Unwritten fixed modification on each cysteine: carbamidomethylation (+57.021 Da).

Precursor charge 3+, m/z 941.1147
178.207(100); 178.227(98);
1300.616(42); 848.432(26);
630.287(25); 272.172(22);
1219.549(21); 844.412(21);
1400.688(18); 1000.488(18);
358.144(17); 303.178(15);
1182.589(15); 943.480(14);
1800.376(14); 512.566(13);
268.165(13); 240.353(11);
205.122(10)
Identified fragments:
ion	m/z
y2 +QR	303.178
y5 +PDD	630.287
y7 +LT	844.412
y8 +V	943.480
y11 +PEM	1300.616
internal PEM	358.144
Peptide call: AGM(ox)FVSK(gg)FFGGYVPEMVLTPDDQR
Chance of being right: 60%
Also possible: -

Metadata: The analysed material came from Homo sapiens. Sample conditions: strain: HEK293T; material: cells; genotype: mysterin RING finger and ATPase mutant (H4014N/K2426A/K2775A) overexpression; extract: K-ε-GG ubiquitin remnant peptide enrichment. Protein cleavage by trypsin. Tandem mass spectra were obtained on Orbitrap Fusion Lumos by means of HCD fragmentation.